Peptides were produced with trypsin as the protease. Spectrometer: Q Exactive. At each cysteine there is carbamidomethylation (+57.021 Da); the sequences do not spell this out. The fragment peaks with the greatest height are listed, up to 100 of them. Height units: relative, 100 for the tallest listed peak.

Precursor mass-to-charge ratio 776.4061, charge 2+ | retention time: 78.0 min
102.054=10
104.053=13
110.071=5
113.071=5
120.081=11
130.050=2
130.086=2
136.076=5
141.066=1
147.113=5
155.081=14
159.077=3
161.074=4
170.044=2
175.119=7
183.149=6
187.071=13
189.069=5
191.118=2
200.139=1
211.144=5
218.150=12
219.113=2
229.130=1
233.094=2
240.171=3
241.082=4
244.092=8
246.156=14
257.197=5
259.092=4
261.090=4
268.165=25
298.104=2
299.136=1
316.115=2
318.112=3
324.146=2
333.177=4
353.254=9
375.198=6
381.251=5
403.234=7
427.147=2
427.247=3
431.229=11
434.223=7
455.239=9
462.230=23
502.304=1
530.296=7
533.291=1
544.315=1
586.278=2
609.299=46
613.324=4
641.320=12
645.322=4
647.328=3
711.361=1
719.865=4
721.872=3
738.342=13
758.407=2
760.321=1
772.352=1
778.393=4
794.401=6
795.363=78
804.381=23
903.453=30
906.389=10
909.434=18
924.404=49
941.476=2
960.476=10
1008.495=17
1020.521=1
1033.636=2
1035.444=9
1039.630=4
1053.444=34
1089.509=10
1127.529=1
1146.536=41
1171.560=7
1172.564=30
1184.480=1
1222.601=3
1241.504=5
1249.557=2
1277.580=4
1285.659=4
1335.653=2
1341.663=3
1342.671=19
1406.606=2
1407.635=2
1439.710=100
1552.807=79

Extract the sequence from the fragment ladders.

With a charge of 2+, the precursor at m/z 776.4061 amounts to 1550.798 Da as a neutral molecule.

y fragments, read from the C-terminus, starting with one water and one proton (19.018):
y1 147.113: +128.095 = K
y2 218.150: +71.037 = A
y3 333.177: +115.027 = D
y4 434.223: +101.046 = T
y5 533.291: +99.068 = V
y6 647.328: +114.037 = N
y7 794.401: +147.073 = F
y8 909.434: +115.033 = D
y9 1008.495: +99.061 = V
y10 1171.560: +163.065 = Y
y12 1341.663: +170.103 = maybe A + V, or G + L/I; order not shown
Spacing between the final y ion and MH+: 210.14 = maybe L/I + P; order not shown

b series, reading in from the N-terminus, initial value a proton (1.007):
b2 211.144: +210.137 = maybe L/I + P; order not shown
b3 268.165: +57.021 = G
b4 381.251: +113.086 = L/I
b5 544.315: +163.064 = Y
b7 758.407: +214.092 = maybe D + V; order not shown

So far the sequence reads [210.137 Da]GLYVDFNVTDAK, with masses in place of the unread parts. Mass does not tell L from I, so L stands for either.

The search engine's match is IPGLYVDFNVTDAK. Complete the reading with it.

The gap of 210.137 is IP, calculated 210.137.
Peptide mass: 1550.798 Da (calculated).

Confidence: confident
What each peak is:
147.113 → y1
218.150 → y2
333.177 → y3
434.223 → y4
533.291 → y5
647.328 → y6
794.401 → y7
909.434 → y8
1008.495 → y9
1171.560 → y10
586.278 → y10 2+
1341.663 → y12
719.865 → y13 2+
211.144 → b2
268.165 → b3
381.251 → b4
544.315 → b5
758.407 → b7
130.086 → y1-NH3
200.139 → y2-H2O
711.361 → y13-NH3 2+
183.149 → a2
240.171 → a3
353.254 → a4
120.081 → imm F
136.076 → imm Y
Apparently also in the isolation window: AFVHWYVGEGMEEGEFSEAR, 3+, precursor 777.34. Ions: y1 175.119, b2 219.113, y2 246.156, y3 375.198, b4 455.239, y4 462.230, y5 609.299, b5 641.320, y6 738.342, y7 795.363, b6 804.381, b7 903.453, y8 924.404, b8 960.476, y9 1053.444, b9 1089.509, b10 1146.536, y10 1184.480, y11 1241.504, b11 1277.580